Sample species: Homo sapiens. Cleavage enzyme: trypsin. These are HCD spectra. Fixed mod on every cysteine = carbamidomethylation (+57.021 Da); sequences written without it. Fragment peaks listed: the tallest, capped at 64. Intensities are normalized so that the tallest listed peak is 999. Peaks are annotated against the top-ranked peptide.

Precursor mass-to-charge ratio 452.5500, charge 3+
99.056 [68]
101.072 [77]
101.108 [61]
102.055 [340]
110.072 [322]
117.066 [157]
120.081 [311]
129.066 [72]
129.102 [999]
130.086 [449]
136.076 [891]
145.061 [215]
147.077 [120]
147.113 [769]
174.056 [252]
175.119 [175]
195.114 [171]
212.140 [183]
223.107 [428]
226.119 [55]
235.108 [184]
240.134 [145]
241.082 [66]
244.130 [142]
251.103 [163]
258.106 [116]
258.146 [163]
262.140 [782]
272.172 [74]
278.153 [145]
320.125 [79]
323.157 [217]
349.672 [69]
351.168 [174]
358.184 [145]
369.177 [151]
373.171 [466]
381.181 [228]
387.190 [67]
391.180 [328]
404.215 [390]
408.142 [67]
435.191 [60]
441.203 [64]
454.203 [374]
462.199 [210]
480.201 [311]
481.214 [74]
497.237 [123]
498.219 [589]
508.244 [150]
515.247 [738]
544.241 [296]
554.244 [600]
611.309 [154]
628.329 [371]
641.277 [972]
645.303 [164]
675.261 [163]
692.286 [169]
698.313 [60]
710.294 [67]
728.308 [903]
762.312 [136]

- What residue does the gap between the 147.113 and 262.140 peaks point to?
  The residue matching the gap of 115.027 is aspartate (D), residue mass 115.027.

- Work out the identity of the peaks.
  147.113 -> y1, 262.140 -> y2, 391.180 -> y3, 554.244 -> y4, 641.277 -> y5, 728.308 -> y6, 258.146 -> b2, 387.190 -> b3, 515.247 -> b4, 628.329 -> b5, 358.184 -> b6²⁺, 129.102 -> y1-H2O, 130.086 -> y1-NH3, 244.130 -> y2-H2O, 373.171 -> y3-H2O, 710.294 -> y6-H2O, 240.134 -> b2-H2O, 369.177 -> b3-H2O, 497.237 -> b4-H2O, 498.219 -> b4-NH3, 611.309 -> b5-NH3, 349.672 -> b6-NH3²⁺, 101.108 -> a1, 223.107 -> internal SY-CO, 251.103 -> internal SY, 258.106 -> internal EQ, 408.142 -> internal YED, 101.072 -> imm(Q), 102.055 -> imm(E), 136.076 -> imm(Y)

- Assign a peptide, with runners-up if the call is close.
  KEEQLSSYEDK (very high)

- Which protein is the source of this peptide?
  DNA repair protein RAD50 (RAD50, Q92878), residues 618 to 628.

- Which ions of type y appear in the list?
  y1, y2, y3, y4, y5 and y6.

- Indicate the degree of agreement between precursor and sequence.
  Error in ppm: +2.2 (calculated m/z 452.5490).